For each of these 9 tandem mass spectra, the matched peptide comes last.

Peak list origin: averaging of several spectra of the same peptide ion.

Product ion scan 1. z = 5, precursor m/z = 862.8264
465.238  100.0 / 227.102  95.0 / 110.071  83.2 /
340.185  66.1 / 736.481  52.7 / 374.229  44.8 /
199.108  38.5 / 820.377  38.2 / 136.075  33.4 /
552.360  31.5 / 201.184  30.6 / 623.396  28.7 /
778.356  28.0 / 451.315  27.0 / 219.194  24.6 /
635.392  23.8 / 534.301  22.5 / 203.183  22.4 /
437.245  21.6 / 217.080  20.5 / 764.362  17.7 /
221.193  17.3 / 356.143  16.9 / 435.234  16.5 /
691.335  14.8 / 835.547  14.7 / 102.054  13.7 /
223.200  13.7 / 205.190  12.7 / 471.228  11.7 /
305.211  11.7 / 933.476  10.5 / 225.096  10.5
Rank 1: [iTRAQ8plex]-C[Carbamidomethyl]PEEIGAGDQGHMFGYATDETPELMPLSHVLATK[iTRAQ8plex]
How sure: very likely, 90%
Formula: C174[13C]14H293N47[15N]2O60S3 | Calculated monoisotopic mass: 4309.0955 Da | Residues whose order the peaks leave open: P2-E3, G6-H12, M13-M25, P26-H29
Annotation:
102.054 → imm. E
110.071 → imm. H
136.075 → imm. Y
199.108 → internal-TP
217.080 → internal-TD
225.096 → internal-SH
227.102 → internal-PE
305.211 → intact tag
340.185 → internal-PEL
356.143 → internal-PEE
435.234 → internal-PLSH
437.245 → a1
451.315 → y1
465.238 → b1
471.228 → internal-PELM
534.301 → a2
552.360 → y2
623.396 → y3
635.392 → y9++
691.335 → b3
736.481 → y4
778.356 → b12++
820.377 → b4
835.547 → y5
933.476 → b5

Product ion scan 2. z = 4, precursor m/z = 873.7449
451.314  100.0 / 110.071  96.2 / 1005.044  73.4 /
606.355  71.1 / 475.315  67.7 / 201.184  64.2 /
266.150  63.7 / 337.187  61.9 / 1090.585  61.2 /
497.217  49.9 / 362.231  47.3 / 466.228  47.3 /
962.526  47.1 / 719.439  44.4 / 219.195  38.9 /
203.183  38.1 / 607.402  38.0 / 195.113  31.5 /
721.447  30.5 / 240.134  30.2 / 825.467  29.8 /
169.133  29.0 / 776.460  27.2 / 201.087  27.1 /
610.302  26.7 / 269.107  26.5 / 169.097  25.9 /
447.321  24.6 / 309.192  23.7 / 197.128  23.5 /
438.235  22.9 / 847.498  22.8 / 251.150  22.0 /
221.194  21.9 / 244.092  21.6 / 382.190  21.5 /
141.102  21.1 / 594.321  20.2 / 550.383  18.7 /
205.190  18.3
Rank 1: [iTRAQ8plex]-GIMLGADQPVILHMLDIPPAAEALNGVK[iTRAQ8plex]
How sure: near certain, 99%
Formula: C143[13C]14H263N39[15N]2O43S2 | Calculated monoisotopic mass: 3490.9505 Da | Residues whose order the peaks leave open: P9-H13, M14-D16, I17-L24
Annotation:
110.071 → imm. H
141.102 → internal-PA-CO
169.097 → internal-PA
169.133 → internal-PV-CO
195.113 → internal-PP
197.128 → internal-PV
201.087 → internal-AE
240.134 → internal-PAA
244.092 → internal-DQ
251.150 → internal-LH
266.150 → internal-PPA
269.107 → internal-HM
337.187 → internal-PPAA
362.231 → b1
382.190 → internal-LHM
447.321 → a2
451.314 → y1
466.228 → internal-PPAAE
475.315 → b2
497.217 → internal-HMLD
550.383 → y2
606.355 → b3
607.402 → y3
719.439 → b4
721.447 → y4
776.460 → b5
825.467 → b13++
847.498 → b6
962.526 → b7
1005.044 → b16++
1090.585 → b8

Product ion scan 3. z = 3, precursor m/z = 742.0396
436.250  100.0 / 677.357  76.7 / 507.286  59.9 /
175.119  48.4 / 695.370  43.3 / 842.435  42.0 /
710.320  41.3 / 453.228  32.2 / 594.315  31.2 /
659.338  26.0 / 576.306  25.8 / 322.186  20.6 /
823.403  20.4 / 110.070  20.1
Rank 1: [iTRAQ8plex]-MASTFIGNSTSIQEMFR
How sure: near certain, 99%
Formula: C89[13C]7H154N25[15N]O30S2 | Calculated monoisotopic mass: 2223.0971 Da | Residues whose order the peaks leave open: I6-S11, Q13-E14
Annotation:
175.119 → y1
322.186 → y2
436.250 → b1
453.228 → y3
507.286 → b2
576.306 → b3-H2O
594.315 → b3
677.357 → b4-H2O
695.370 → b4
710.320 → y5
823.403 → y6
842.435 → b5

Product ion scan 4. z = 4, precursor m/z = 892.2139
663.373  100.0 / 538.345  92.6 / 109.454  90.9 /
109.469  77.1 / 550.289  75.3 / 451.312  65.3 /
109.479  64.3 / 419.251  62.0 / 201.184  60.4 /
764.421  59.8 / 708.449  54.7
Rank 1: [iTRAQ8plex]-NMITGTSQADC[Carbamidomethyl]AVLIIDSTTGGFEAGISK[iTRAQ8plex]
How sure: very likely, 90%
Formula: C138[13C]14H253N39[15N]2O52S2 | Calculated monoisotopic mass: 3564.8265 Da | Residues whose order the peaks leave open: G5-A25, G26-I27
Annotation:
419.251 → b1
451.312 → y1
538.345 → y2
550.289 → b2
663.373 → b3
708.449 → y4
764.421 → b4

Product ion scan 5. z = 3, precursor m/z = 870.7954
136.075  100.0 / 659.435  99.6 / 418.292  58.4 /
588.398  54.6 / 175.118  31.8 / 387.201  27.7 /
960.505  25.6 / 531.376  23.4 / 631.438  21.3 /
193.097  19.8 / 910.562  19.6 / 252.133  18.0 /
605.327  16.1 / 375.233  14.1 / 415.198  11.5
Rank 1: [iTRAQ8plex]-LIGAPPGYVGYEEGGQLTETVR
How sure: very likely, 90%
Formula: C110[13C]7H184N29[15N]O37 | Calculated monoisotopic mass: 2609.3644 Da | Residues whose order the peaks leave open: P5-G7, Y8-E13, G14-L17, T18-E19, T20-V21
Annotation:
136.075 → imm. Y
175.118 → y1
252.133 → internal-PPG
375.233 → y3
415.198 → internal-PPGY
418.292 → b1
531.376 → b2
588.398 → b3
605.327 → y5
631.438 → a4
659.435 → b4
910.562 → b7
960.505 → y9

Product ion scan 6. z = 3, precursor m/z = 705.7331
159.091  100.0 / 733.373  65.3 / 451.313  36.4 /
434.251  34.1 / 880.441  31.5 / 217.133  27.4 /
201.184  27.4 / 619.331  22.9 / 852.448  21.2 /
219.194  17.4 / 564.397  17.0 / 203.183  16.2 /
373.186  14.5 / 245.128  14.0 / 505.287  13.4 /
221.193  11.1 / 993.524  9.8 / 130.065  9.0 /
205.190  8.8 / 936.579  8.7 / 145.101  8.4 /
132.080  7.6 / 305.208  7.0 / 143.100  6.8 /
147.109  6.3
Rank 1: [iTRAQ8plex]-EANNFLWPFQLK[iTRAQ8plex]
How sure: near certain, 99%
Formula: C87[13C]14H151N23[15N]2O24 | Calculated monoisotopic mass: 2114.1774 Da | Residues whose order the peaks leave open: P8-Q10
Annotation:
159.091 → imm. W
217.133 → internal-PF-CO
245.128 → internal-PF
305.208 → intact tag
373.186 → internal-PFQ
434.251 → b1
451.313 → y1
505.287 → b2
564.397 → y2
619.331 → b3
733.373 → b4
852.448 → a5
880.441 → b5
936.579 → y5
993.524 → b6

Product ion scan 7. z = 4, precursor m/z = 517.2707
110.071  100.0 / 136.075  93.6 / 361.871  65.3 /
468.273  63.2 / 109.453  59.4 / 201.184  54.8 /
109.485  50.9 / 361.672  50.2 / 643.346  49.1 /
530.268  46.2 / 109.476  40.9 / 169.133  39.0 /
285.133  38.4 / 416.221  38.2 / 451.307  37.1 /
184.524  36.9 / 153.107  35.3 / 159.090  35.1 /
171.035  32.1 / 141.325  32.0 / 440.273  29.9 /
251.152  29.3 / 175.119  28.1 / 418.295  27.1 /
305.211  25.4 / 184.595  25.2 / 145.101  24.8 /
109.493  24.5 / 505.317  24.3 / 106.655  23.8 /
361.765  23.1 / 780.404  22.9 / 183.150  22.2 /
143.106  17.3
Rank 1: [iTRAQ8plex]-YLDDNTIFHLNPSGR
How sure: very likely, 90%
Formula: C85[13C]7H140N25[15N]O28 | Calculated monoisotopic mass: 2065.0536 Da | Residues whose order the peaks leave open: L2-F8, P12-G14
Annotation:
110.071 → imm. H
136.075 → imm. Y
175.119 → y1
305.211 → intact tag
416.221 → y4
440.273 → a1
468.273 → b1
530.268 → y5
643.346 → y6
780.404 → y7

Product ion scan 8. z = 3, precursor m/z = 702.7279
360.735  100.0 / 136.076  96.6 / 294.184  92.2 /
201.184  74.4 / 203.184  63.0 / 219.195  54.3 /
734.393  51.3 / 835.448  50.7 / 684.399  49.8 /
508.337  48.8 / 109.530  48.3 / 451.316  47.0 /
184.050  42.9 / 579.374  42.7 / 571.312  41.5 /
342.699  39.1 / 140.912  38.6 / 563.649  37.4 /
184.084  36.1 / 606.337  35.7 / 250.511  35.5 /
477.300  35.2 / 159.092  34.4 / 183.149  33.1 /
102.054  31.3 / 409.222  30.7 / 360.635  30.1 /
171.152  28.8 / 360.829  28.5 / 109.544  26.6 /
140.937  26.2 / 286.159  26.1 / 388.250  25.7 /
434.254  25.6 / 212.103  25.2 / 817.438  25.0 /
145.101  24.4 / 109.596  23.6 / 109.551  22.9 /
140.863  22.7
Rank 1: [iTRAQ8plex]-TAEQTPLTAFYAGK[iTRAQ8plex]
How sure: near certain, 99%
Formula: C82[13C]14H152N22[15N]2O28 | Calculated monoisotopic mass: 2105.1618 Da | Residues whose order the peaks leave open: T1-A2, P6-Y11
Annotation:
102.054 → imm. E
136.076 → imm. Y
451.316 → y1
477.300 → b2
508.337 → y2
579.374 → y3
606.337 → b3
734.393 → b4
817.438 → b5-H2O
835.448 → b5

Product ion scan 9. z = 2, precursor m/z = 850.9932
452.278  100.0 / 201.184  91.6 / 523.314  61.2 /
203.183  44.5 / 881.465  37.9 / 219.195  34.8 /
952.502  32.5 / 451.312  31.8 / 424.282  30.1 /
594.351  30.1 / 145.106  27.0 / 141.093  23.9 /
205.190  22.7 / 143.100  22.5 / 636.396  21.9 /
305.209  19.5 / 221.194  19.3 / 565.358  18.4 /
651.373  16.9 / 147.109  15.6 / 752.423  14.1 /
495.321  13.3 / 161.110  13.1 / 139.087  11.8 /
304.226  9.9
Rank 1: [iTRAQ8plex]-FAAGTEAIANK[iTRAQ8plex]
How sure: near certain, 99%
Formula: C62[13C]14H125N19[15N]2O22 | Calculated monoisotopic mass: 1699.9718 Da | Residues whose order the peaks leave open: none
Annotation:
305.209 → intact tag
424.282 → a1
451.312 → y1
452.278 → b1
495.321 → a2
523.314 → b2
565.358 → y2
594.351 → b3
636.396 → y3
651.373 → b4
752.423 → b5
881.465 → b6
952.502 → b7

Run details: Organism: Arabidopsis thaliana. Acquired with HCD fragmentation.